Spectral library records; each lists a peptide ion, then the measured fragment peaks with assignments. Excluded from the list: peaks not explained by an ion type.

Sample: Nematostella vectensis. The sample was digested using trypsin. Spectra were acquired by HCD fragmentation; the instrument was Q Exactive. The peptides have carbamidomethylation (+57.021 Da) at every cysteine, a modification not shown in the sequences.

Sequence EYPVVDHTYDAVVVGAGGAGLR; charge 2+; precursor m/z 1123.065
169.133	197	PV-CO internal
175.119	165	y1
197.128	203	PV internal
265.118	130	a2
293.112	152	b2
296.194	121	PVV internal
372.155	113	b3-H2O
390.165	112	b3
411.224	292	PVVD internal
471.222	127	b4-H2O
489.235	81	b4
530.304	150	y6
548.280	75	PVVDH internal
658.361	459	y8
757.431	325	y9
762.897	88	y16-H2O++
771.904	232	y16++
812.394	91	a7
820.410	81	y17-H2O++
840.386	144	b7
856.499	391	y10
878.948	149	y18++
923.427	88	b8-H2O
941.441	94	b8
955.563	185	y11
968.001	265	y20-H2O++
977.011	999	y20++
1026.604	541	y12
1058.547	123	y21++
1114.060	995	prec-H2O++
1141.627	261	y13
1219.512	132	b10
1290.563	86	b11
1304.697	511	y14
1389.645	84	b12
1405.743	473	y15
1542.803	345	y16
1657.838	454	y17
1756.885	180	y18
ID confidence: 0.99

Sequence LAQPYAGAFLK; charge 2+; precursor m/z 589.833
84.045	236	immonium Q-NH3
84.081	136	immonium K-NH3
86.097	999	immonium L/I
101.071	534	immonium Q
120.081	142	immonium F
129.102	218	y1-H2O
130.086	92	y1-NH3
136.076	241	immonium Y
147.113	174	y1
157.133	173	a2
185.128	195	b2
200.103	41	AGA internal
260.197	38	y2
313.187	70	b3
407.268	30	y3
433.741	44	y8++
535.326	72	y5
606.360	69	y6
607.284	49	PYAGAF internal
769.424	57	y7
866.477	319	y8
ID confidence: 0.99